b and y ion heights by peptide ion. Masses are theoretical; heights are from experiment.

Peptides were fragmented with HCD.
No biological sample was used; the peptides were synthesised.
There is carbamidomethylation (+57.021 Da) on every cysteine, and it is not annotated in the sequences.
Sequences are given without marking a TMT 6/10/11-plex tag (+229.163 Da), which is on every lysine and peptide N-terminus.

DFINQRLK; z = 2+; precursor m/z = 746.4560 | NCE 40
345.20: 1000 b1 / 376.28: 460 y1 / 387.26: 20 y4²⁺ / 444.28: 20 y5²⁺ / 489.36: 340 y2 / 492.27: 680 b2 / 502.28: 50 b6²⁺ / 574.36: 290 y7²⁺ / 605.35: 300 b3 / 645.46: 60 y3 /
719.39: 300 b4 / 773.52: 40 y4 / 847.45: 210 b5 / 887.56: 110 y5 / 1000.65: 60 y6 / 1003.55: 70 b6 / 1116.64: 40 b7 / 1147.71: 410 y7

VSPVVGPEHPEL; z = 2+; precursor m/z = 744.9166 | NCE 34
261.14: 50 y2 / 329.24: 290 b1 / 358.20: 1000 y3 / 416.27: 340 b2 / 495.26: 150 y4 / 566.32: 680 b9²⁺ / 612.39: 450 b4 / 614.85: 70 b10²⁺ / 679.37: 290 b11²⁺ / 711.46: 700 b5 /
721.35: 90 y6 / 768.48: 460 b6 / 778.37: 120 y7 / 877.44: 50 y8 / 994.58: 860 b8 / 1073.56: 50 y10 / 1131.64: 450 b9 / 1160.59: 70 y11

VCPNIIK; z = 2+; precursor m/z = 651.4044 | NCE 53
329.24: 1000 b1 / 376.28: 600 y1 / 489.27: 410 b2 / 489.36: 270 y2 / 586.32: 30 b3 / 602.44: 50 y3 / 700.36: 220 b4 / 716.49: 30 y4 / 813.54: 30 y5

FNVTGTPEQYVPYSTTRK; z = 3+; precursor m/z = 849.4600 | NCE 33
317.22: 2 y3²⁺ / 376.28: 13 y1 / 377.24: 8 b1 / 491.28: 8 b2 / 541.31: 29 y7²⁺ / 590.35: 10 b3 / 590.85: 8 y8²⁺ / 672.38: 5 y9²⁺ / 691.40: 9 b4 / 736.41: 9 y10²⁺ /
748.42: 7 b5 / 821.50: 4 y5 / 849.46: 1000 y12²⁺ / 899.98: 4 y13²⁺ / 928.49: 9 y14²⁺ / 979.02: 12 y15²⁺ / 984.57: 3 y6 / 1075.56: 10 b8 / 1081.62: 44 y7 / 1085.57: 6 y17²⁺ /
1180.69: 6 y8 / 1203.62: 8 b9 / 1366.68: 5 b10 / 1465.75: 4 b11

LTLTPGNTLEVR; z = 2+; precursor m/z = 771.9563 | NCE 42
175.12: 770 y1 / 274.19: 1000 y2 / 343.25: 710 b1 / 403.23: 60 y3 / 443.24: 20 y8²⁺ / 444.30: 690 b2 / 516.31: 80 y4 / 557.39: 460 b3 / 617.36: 60 y5 / 658.43: 740 b4 /
731.40: 30 y6 / 788.43: 50 y7 / 812.51: 80 b6 / 885.48: 420 y8 / 926.55: 90 b7 / 986.53: 110 y9 / 1027.60: 70 b8 / 1099.61: 120 y10 / 1140.68: 10 b9 / 1200.66: 180 y11 /
1269.73: 40 b10

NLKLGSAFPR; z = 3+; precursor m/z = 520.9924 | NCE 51
175.12: 610 y1 / 210.12: 40 y3²⁺ / 272.17: 460 y2 / 344.21: 1000 b1 / 407.78: 410 b3²⁺ / 419.24: 120 y3 / 457.30: 460 b2 / 464.32: 150 b4²⁺ / 490.28: 90 y4 / 492.83: 400 b5²⁺ /
536.35: 260 b6²⁺ / 577.31: 70 y5 / 634.33: 230 y6 / 747.41: 180 y7